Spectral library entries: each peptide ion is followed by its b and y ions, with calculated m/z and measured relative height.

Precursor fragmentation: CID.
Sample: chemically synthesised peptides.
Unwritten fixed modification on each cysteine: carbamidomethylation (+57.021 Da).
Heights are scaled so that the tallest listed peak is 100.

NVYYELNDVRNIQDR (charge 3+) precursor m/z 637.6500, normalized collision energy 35
214.119;4% b2
266.148;1% y4^2
290.146;1% y2
323.169;1% y5^2
377.182;3% b3
401.220;1% y6^2
418.204;1% y3
450.754;3% y7^2
508.268;1% y8^2
531.289;1% y4
540.245;1% b4
565.289;1% y9^2
621.831;2% y10^2
645.331;1% y5
669.288;1% b5
686.352;4% y11^2
690.831;1% b11^2
747.373;1% b12^2
767.884;20% y12^2
782.372;1% b6
801.433;1% y6
811.402;1% b13^2
849.416;100% y13^2
868.916;1% b14^2
896.415;1% b7
898.950;1% y14^2
900.501;1% y7
1011.442;1% b8
1015.528;1% y8
1110.510;1% b9
1129.571;1% y9
1266.611;1% b10
1380.654;1% b11

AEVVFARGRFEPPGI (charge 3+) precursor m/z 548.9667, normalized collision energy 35
189.123;1% y2
201.087;12% b2
286.176;4% y3
300.155;6% b3
383.229;33% y4
387.219;1% b7^2
399.224;3% b4
408.224;1% y7^2
415.730;1% b8^2
493.780;1% b9^2
512.271;1% y5
567.314;2% b10^2
617.329;1% b6
623.838;16% y11^2
631.836;69% b11^2
659.340;1% y6
673.372;37% y12^2
680.362;28% b12^2
722.907;100% y13^2
728.888;1% b13^2
757.399;77% b14^2
773.430;1% b7
787.428;5% y14^2
815.441;1% y7
830.452;1% b8
872.462;1% y8
1246.669;1% y11
1262.664;1% b11

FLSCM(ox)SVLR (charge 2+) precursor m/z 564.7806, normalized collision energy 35
175.119;4% y1
261.160;21% b2
288.203;10% y2
311.173;1% y5^2
348.192;5% b3
387.271;3% y3
391.188;3% y6^2
434.704;50% y7^2
474.303;10% y4
491.246;13% y8^2
508.222;7% b4
621.339;11% y5
655.258;3% b5
742.290;1% b6
781.370;13% y6
841.358;5% b7
868.402;100% y7
954.442;6% b8
981.486;4% y8

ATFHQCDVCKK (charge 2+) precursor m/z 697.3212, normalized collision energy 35
275.208;11% y2
293.143;1% b5^2
435.238;14% y3
457.219;28% b4
469.215;4% y7^2
480.206;3% b8^2
534.307;65% y4
537.745;100% y8^2
560.221;2% b9^2
585.278;29% b5
611.279;99% y9^2
624.268;18% b10^2
649.334;34% y5
661.803;27% y10^2
745.309;10% b6
809.364;53% y6
860.336;64% b7
937.423;57% y7
959.404;53% b8
1074.482;31% y8
1119.435;46% b9
1221.550;3% y9
1247.530;31% b10

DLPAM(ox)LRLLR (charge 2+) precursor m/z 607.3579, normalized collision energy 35
175.119;1% y1
229.118;1% b2
288.203;1% y2
326.171;1% b3
335.740;1% y5^2
397.208;1% b4
401.287;1% y3
407.218;1% b7^2
409.257;1% y6^2
444.776;1% y7^2
463.760;3% b8^2
493.302;9% y8^2
520.302;1% b9^2
549.844;100% y9^2
557.388;1% y4
657.328;1% b6
670.472;1% y5
813.429;1% b7
817.508;1% y6
888.545;1% y7
926.513;1% b8
985.598;1% y8
1039.597;5% b9

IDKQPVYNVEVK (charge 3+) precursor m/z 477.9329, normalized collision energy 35
147.113;2% y1
188.116;1% y3^2
229.118;12% b2
237.650;1% y4^2
243.140;1% b4^2
246.181;10% y2
291.666;5% b5^2
294.671;2% y5^2
341.200;47% b6^2
357.213;5% b3
375.224;10% y3
376.203;21% y6^2
422.732;11% b7^2
474.263;1% y8^2
474.292;1% y4
485.272;7% b4
529.287;10% b9^2
538.293;5% y9^2
582.325;6% b5
588.335;26% y5
593.809;9% b10^2
602.340;60% y10^2
643.343;3% b11^2
659.854;100% y11^2
681.393;11% b6
751.398;89% y6
844.456;2% b7
850.467;1% y7
947.520;3% y8
958.499;1% b8
1057.568;1% b9
1075.578;1% y9
1186.610;1% b10

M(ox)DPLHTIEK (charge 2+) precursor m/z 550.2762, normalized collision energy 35
245.647;3% y4^2
263.070;25% b2
276.155;5% y2
305.636;1% b5^2
314.177;2% y5^2
356.160;1% b6^2
360.122;2% b3
370.719;1% y6^2
389.239;6% y3
419.245;59% y7^2
473.206;6% b4
476.759;2% y8^2
477.223;4% b8^2
490.287;18% y4
610.265;11% b5
627.346;17% y5
711.313;4% b6
740.430;5% y6
824.397;9% b7
837.483;100% y7
952.510;8% y8
953.440;22% b8